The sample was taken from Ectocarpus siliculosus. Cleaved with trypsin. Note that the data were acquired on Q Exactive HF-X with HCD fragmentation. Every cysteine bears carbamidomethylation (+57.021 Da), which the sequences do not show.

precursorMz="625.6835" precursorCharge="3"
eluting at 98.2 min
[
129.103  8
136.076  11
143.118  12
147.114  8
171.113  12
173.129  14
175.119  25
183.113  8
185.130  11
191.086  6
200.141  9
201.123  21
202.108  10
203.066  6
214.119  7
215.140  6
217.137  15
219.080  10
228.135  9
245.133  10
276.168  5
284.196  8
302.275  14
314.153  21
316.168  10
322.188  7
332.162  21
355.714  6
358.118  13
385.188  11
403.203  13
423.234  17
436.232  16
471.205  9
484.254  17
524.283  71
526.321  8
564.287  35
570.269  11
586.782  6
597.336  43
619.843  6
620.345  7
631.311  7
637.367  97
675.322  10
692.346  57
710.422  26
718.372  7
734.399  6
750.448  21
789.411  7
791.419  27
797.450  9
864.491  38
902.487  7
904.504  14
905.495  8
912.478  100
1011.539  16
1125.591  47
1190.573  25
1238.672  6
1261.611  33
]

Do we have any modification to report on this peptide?
Yes, namely acetylation on the N-terminus.

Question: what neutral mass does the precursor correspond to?
It is 1874.029 Da, since (m/z − 1.00728) × 3 gives that value.

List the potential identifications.
* [Acetyl]-ADRVLLSDVNILTFTR 99%

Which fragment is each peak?
y1 = 175.119, y2 = 276.168, y3 = 423.234, y4 = 524.283, y5 = 637.367, y6 = 750.448, y7 = 864.491, b3 = 385.188, b4 = 484.254, b5 = 597.336, b6 = 710.422, b6^2 = 355.714, b7 = 797.450, b8 = 912.478, b9 = 1011.539, b10 = 1125.591, b11 = 1238.672, b11^2 = 619.843, y5-17 = 620.345, int LS-28 = 173.129, int LS-18 = 183.113, int NI-28 = 200.141, int LS = 201.123, int SD = 203.066, int VN = 214.119, int LT = 215.140, int NI = 228.135

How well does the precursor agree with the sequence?
Theory gives m/z 625.6827; the error is then +1.3 ppm.

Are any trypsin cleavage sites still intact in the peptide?
Yes; the enzyme missed 1, after R3.

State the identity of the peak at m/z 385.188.
m/z 385.188: b3, the first 3 residues (ADR), charge 1+.

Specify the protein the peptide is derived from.
Store-operated calcium entry-associated regulatory factor (Esi_0025_0068, D7FTF2), residues 2 to 17.